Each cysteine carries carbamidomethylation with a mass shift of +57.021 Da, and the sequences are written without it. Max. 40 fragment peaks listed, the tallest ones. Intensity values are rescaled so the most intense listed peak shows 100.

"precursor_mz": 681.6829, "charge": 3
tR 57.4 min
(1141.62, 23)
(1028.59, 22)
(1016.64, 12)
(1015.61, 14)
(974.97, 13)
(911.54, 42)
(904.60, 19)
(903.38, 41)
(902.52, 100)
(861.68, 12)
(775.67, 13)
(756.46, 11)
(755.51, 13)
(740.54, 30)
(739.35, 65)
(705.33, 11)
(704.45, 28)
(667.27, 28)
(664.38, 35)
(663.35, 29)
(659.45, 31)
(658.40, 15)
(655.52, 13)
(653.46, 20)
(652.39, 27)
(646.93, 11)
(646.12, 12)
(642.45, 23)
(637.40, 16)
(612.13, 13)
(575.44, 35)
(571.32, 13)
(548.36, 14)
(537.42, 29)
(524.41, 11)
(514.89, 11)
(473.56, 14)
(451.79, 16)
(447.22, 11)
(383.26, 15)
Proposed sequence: RNQENISSVLYSDSFRK
Probability correct: 90%
Alternative assignments: none close
PTMs: none; Molecular formula: C87H139N27O30; Calculated mass: 2042.0181 Da; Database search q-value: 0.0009; Neutral mass: 2042.027 Da; Order not fixed by the main ion series: R1-N5, S7-V9, S14-K17
Annotation: 902.52: y7; 739.35: y6; 911.54: b8-H2O; 903.38: y7 isotope; 740.54: y6 isotope; 537.42: y4; 652.39: y5; 1141.62: b10; 642.45: b5; 1028.59: b9; 451.79: y7++; 1015.61: y8; 755.51: b6; 571.32: b10++; 514.89: b9++

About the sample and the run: The sample under study is from Mus musculus. Proteolysis was carried out with trypsin. Fragmentation by CID; spectra measured on LTQ Orbitrap Elite. Low-resolution MS/MS; allow 0.5 m/z on fragment masses.